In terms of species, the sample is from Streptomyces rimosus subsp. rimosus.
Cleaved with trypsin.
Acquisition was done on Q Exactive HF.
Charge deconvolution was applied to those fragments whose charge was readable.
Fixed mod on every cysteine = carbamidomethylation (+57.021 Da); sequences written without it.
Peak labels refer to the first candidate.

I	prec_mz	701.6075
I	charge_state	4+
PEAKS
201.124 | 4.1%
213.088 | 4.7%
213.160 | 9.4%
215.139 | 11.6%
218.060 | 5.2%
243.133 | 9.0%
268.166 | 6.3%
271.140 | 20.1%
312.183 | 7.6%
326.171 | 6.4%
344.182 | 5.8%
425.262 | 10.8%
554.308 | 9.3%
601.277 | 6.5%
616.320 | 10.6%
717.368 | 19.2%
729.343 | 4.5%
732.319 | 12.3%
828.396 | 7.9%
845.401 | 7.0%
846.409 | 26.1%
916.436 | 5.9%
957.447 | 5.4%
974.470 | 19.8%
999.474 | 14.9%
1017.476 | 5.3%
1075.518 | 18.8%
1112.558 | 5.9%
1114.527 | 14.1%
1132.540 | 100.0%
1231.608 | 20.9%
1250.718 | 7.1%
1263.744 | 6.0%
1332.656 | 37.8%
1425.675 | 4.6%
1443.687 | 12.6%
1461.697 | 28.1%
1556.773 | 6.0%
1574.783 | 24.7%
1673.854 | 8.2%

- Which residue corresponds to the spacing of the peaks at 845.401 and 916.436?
  A residue mass of 71.037, that of alanine (A), matches the observed gap of 71.035.

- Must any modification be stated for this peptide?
  Nope.

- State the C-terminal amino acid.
  Arginine [R].

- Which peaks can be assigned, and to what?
  425.262 -> y3 +LHR, 554.308 -> y4 +E, 717.368 -> y5 +Y, 846.409 -> y6 +E, 974.470 -> y7 +Q, 1075.518 -> y8 +T, 1132.540 -> y9 +G, 1231.608 -> y10 +V, 1332.656 -> y11 +T, 1461.697 -> y12 +E, 1574.783 -> y13 +I, 1673.854 -> y14 +V, 271.140 -> b3 +AAQ, 601.277 -> b6 +IGC, 732.319 -> b7 +M, 845.401 -> b8 +L, 916.436 -> b9 +A, 828.396 -> y6-H2O, 957.447 -> y7-NH3, 1114.527 -> y9-H2O, 1443.687 -> y12-H2O, 1556.773 -> y13-H2O, 999.474 -> b10-H2O, 1112.558 -> b11-H2O, 201.124 -> internal TV, 213.160 -> internal LV, 215.139 -> internal TL, 218.060 -> internal GC, 243.133 -> internal IE, 326.171 -> internal IET-H2O, 344.182 -> internal IET

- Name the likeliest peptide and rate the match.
  AAQIGCMLATLVIETVGTQEYELHR, confident, 99%

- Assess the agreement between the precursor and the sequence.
  Expected m/z 701.6084; deviation -1.3 ppm.

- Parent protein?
  Adenosine kinase (adoK, A0ABY3Z800), residues 276 to 300.